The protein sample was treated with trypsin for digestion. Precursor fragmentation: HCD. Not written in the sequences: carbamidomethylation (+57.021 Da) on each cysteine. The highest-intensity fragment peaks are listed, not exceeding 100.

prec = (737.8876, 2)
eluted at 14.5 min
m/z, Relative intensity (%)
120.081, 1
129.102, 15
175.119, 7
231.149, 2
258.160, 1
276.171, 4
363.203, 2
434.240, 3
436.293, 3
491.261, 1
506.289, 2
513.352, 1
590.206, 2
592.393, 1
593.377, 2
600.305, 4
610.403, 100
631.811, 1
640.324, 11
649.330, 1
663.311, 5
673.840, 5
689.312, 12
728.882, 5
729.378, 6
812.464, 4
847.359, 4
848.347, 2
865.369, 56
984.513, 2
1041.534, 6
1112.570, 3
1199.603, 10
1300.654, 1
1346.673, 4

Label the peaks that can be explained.
120.08 immonium F; 175.12 y1; 258.16 b2-H2O; 276.17 b2; 363.20 b3; 434.24 b4; 436.29 int PPLK; 491.26 b5; 513.35 y4; 593.38 y5-NH3; 600.31 y12(2+); 610.40 y5; 663.31 b7; 673.84 y13(2+); 728.88 prec-H2O(2+); 729.38 prec-NH3(2+); 812.46 y7; 847.36 b9-H2O; 848.35 b9-NH3; 865.37 b9; 984.51 y9; 1041.53 y10; 1112.57 y11; 1199.60 y12; 1300.65 b13; 1346.67 y13

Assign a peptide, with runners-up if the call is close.
KFSAGGDSDPPLKR (0.99)

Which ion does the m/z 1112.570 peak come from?
Assignment for m/z 1112.570: y11, i.e. the last 11 residues (AGGDSDPPLKR), charge 1+.

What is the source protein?
Zinc finger CCCH domain-containing protein 11A (ZC3H11A, O75152), residues 288 to 301.